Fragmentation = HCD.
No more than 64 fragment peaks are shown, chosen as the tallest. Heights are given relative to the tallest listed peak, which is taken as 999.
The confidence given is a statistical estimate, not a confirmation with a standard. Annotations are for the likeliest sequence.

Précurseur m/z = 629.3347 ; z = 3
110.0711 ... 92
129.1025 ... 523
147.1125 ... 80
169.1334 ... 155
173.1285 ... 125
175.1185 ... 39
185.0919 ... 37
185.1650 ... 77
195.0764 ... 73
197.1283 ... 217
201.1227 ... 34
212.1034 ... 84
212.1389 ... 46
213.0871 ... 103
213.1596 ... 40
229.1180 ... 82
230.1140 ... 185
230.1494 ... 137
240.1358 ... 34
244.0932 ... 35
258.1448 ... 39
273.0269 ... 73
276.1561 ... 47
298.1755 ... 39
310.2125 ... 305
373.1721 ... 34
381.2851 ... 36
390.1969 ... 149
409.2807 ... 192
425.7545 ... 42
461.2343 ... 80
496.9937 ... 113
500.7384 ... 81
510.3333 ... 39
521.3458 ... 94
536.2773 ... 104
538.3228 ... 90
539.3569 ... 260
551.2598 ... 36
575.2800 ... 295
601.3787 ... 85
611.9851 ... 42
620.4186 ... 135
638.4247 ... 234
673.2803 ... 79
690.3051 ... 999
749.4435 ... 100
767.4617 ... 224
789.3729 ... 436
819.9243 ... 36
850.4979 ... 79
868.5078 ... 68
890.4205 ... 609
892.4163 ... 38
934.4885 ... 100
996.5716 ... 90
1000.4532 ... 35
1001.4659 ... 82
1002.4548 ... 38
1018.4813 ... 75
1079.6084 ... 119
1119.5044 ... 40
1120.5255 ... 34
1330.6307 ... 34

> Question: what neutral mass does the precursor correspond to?
1884.982 Da, where the mass equals 3 times (m/z − 1.00728).

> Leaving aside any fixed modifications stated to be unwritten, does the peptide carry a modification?
No, nothing to report.

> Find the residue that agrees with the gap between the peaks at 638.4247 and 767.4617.
Measured gap 129.0370 versus residue mass 129.0426: a match to glutamate (E).

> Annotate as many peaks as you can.
129.1025 y1-H2O; 147.1125 y1; 169.1334 internal PV-CO; 173.1285 internal TV-CO; 185.1650 internal VL-CO; 197.1283 internal PV; 201.1227 internal TV; 212.1034 internal TQ-H2O; 212.1389 b2-H2O; 213.1596 internal VL; 229.1180 internal VE; 230.1140 internal TQ; 230.1494 b2; 244.0932 internal NE; 258.1448 y2-H2O; 276.1561 y2; 298.1755 internal TPV; 310.2125 internal PVL; 373.1721 y3-NH3; 390.1969 y3; 409.2807 internal PVLV; 425.7545 b8-H2O²⁺; 461.2343 y4; 500.7384 y9-H2O²⁺; 521.3458 b5-H2O; 538.3228 internal PVLVE; 539.3569 b5; 551.2598 y10-H2O²⁺; 575.2800 y5; 620.4186 b6-H2O; 638.4247 b6; 673.2803 y6-NH3; 690.3051 y6; 749.4435 b7-H2O; 767.4617 b7; 789.3729 y7; 819.9243 y15-H2O²⁺; 850.4979 b8-H2O; 868.5078 b8; 890.4205 y8; 996.5716 b9; 1000.4532 y9-H2O; 1001.4659 y9-NH3; 1018.4813 y9; 1079.6084 b10-H2O

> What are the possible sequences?
KTPVLVETQTVDNANEK
How sure: near certain, 99%
Next best: none close

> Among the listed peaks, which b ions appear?
b2, b5, b6, b7, b8 and b9.

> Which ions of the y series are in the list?
y1, y2, y3, y4, y5, y6, y7, y8 and y9.

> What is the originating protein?
IQ domain-containing protein F1 (IQCF1, Q8N6M8), residues 38 to 54.